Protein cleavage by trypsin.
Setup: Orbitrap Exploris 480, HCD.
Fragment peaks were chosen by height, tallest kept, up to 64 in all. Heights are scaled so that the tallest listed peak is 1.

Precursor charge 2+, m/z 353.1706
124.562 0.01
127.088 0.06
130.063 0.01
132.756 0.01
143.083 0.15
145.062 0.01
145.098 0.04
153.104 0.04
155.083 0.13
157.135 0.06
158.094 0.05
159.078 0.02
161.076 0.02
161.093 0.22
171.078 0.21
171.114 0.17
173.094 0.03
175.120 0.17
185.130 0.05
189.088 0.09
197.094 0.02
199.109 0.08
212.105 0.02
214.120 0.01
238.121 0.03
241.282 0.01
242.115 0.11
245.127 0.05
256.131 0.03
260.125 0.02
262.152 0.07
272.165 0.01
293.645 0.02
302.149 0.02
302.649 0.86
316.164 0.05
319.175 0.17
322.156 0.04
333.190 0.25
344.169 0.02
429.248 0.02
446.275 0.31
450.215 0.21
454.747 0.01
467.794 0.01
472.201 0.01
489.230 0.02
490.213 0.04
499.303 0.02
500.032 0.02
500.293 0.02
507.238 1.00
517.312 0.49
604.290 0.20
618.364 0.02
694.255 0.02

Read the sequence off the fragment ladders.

The neutral mass is 704.327 Da for the 2+ precursor at m/z 353.1706.

The y series goes from the C-terminus, and its starting value is water plus a proton (19.018):
y1 175.120: +156.102 = R
y2 262.152: +87.032 = S
y3 319.175: +57.023 = G
y4 450.215: +131.040 = M
y5 507.238: +57.023 = G
y6 604.290: +97.052 = P
Remainder from the last y ion to MH+: 101.04 = T

The b series is read from the N-terminus and starts from a proton (1.007):
b2 199.109: +198.102 = a mass that would fit P + T
b3 256.131: +57.022 = G

matched_peptide = TPGMGSR; calculated_mass = 704.328 Da.

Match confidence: 99%
Peaks accounted for: {"y(1)": 175.120, "y(2)": 262.152, "y(3)": 319.175, "y(4)": 450.215, "y(5)": 507.238, "y(6)": 604.290, "y(6)^2": 302.649, "b(2)": 199.109, "b(3)": 256.131, "y(1)-17": 158.094, "y(2)-17": 245.127, "y(3)-17": 302.149, "y(5)-18": 489.230, "y(5)-17": 490.213, "y(6)-18^2": 293.645, "b(3)-18": 238.121, "a(2)": 171.114, "parent-18^2": 344.169, "int. PG-28": 127.088, "int. GS": 145.062, "int. PG": 155.083}